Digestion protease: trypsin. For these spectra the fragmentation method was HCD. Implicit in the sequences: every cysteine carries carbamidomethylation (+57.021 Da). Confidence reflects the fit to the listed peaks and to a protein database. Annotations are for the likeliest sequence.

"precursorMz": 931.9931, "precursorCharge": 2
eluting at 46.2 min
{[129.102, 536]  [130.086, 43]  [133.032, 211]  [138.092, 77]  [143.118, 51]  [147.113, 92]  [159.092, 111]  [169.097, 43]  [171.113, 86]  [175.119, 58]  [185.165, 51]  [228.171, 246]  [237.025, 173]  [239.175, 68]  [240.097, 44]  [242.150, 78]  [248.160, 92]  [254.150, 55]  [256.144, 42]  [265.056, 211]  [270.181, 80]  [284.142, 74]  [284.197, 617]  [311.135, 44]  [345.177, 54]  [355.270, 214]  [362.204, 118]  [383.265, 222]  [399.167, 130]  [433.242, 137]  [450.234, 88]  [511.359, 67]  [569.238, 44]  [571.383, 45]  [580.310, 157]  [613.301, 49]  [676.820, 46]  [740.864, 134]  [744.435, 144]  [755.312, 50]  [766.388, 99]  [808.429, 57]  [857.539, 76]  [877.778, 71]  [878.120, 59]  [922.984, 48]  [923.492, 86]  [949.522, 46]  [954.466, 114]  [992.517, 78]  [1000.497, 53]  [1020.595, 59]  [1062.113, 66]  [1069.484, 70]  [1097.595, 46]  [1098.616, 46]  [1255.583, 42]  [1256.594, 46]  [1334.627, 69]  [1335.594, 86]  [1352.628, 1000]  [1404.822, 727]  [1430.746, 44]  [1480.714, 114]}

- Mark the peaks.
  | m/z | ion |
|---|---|
| 129.102 | y1-H2O |
| 130.086 | y1-NH3 |
| 143.118 | a2 |
| 147.113 | y1 |
| 159.092 | immonium W |
| 171.113 | b2 |
| 228.171 | internal VK |
| 248.160 | y2 |
| 270.181 | internal GIV |
| 284.197 | b3 |
| 345.177 | y3-NH3 |
| 355.270 | a4 |
| 362.204 | y3 |
| 383.265 | b4 |
| 399.167 | internal PWN[Deamidated] |
| 433.242 | y4 |
| 511.359 | b5 |
| 580.310 | y5 |
| 676.820 | y11++ |
| 740.864 | y12++ |
| 766.388 | y6 |
| 922.984 | precursor-H2O++ |
| 923.492 | precursor-NH3++ |
| 954.466 | y8 |
| 1069.484 | y9 |
| 1097.595 | b10 |
| 1255.583 | y10 |
| 1256.594 | y10 isotope |
| 1334.627 | y11-H2O |
| 1335.594 | y11-NH3 |
| 1352.628 | y11 |
| 1430.746 | b12 |
| 1480.714 | y12 |

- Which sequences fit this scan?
  LGIVKPWN[Deamidated]STWFANTK
Assignment confidence: 0.98

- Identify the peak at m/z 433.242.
  m/z 433.242 is due to y4, that is, the last 4 residues (ANTK), charge 1+.